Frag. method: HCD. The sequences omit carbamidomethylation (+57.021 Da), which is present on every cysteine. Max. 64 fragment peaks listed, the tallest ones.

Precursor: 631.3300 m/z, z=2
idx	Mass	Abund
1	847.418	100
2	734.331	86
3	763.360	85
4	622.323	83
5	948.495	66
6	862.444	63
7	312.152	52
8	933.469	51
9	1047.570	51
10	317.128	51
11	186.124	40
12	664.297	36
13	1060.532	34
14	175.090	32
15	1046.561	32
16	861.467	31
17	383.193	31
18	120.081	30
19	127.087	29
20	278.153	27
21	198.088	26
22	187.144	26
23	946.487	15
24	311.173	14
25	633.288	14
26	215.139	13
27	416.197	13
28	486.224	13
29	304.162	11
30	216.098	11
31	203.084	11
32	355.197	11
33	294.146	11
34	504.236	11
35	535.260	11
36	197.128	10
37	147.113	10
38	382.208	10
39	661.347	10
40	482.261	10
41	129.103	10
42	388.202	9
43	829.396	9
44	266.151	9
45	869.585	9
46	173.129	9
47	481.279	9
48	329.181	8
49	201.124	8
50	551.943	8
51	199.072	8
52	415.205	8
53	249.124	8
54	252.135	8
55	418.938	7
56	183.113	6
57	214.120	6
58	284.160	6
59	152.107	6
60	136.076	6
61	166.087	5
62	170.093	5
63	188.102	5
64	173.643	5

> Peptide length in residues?
11 residues long.

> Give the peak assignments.
y1-H2O	129.103
y1	147.113
internal SL-CO	173.129
internal SL-H2O	183.113
a2	188.102
b2-H2O	198.088
b2-NH3	199.072
internal SL	201.124
b2	216.098
y2	278.153
b3-H2O	311.173
b3-NH3	312.152
b3	329.181
b4-H2O	382.208
b4-NH3	383.193
b5-H2O	481.279
b5-NH3	482.261
y4	535.260
prec-H2O++	622.323
y5	664.297
y6	763.360
y7	862.444
y8	933.469
y9	1046.561

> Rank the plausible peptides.
QSLAVVEQEMK
How sure: confident, 99%
Next best: none

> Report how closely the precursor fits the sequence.
Using the theoretical m/z of 631.3265, one obtains an error of +5.6 ppm.

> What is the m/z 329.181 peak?
m/z 329.181 is b3: the first 3 residues (QSL), charge 1+.

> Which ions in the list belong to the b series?
b2 and b3.

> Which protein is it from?
26S proteasome non-ATPase regulatory subunit 6 (PSMD6, Q15008), residues 273 to 283.